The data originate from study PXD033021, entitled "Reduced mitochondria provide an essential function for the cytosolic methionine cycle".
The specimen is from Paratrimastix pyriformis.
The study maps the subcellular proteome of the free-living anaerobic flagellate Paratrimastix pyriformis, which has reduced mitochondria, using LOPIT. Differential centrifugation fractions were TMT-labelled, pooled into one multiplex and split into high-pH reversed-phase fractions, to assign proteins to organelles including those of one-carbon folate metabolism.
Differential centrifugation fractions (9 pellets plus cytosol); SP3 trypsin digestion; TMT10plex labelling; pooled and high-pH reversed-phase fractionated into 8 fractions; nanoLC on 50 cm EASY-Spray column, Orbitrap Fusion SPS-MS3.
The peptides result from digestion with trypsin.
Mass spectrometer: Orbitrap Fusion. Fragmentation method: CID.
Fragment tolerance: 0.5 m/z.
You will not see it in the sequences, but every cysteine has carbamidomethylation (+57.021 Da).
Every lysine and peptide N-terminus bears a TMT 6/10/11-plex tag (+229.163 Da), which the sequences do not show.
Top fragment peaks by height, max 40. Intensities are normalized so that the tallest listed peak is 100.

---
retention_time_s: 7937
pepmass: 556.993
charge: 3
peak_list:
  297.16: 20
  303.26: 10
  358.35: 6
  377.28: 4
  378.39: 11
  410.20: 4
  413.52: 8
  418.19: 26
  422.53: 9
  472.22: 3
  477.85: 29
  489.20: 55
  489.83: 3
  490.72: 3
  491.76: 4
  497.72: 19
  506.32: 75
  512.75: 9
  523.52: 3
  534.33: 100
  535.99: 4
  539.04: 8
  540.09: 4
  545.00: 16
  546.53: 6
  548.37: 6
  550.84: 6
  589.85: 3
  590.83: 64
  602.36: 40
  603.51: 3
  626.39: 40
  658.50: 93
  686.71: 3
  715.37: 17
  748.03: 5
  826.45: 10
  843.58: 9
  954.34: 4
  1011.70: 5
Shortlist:
  FPAIPAQLLADQR: 99%
Mods: only the fixed ones
Calculated mass: 1667.9562 Da
Matched intensity: 84%
Backbone bonds with an ion: 10 of 12
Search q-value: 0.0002
Source protein: DOCK family protein (PAPYR_8545, A0ABQ8UEL1)
Precursor neutral mass: 1667.957 Da
Order not fixed by the main ion series: P2-I4
Matched peaks:
y2	303.26
y6^2	358.35
b1	377.28
b5^2	378.39
y3	418.19
y7^2	422.53
y4-17	472.22
b7^2	477.85
y4	489.20
y9-17^2 or y9-18^2	497.72
y9^2	506.32
b8^2	534.33
b9^2	590.83
y5	602.36
y5 iso1	603.51
b10^2	626.39
b4	658.50
y6	715.37
b12^2	748.03
b6	826.45
y7	843.58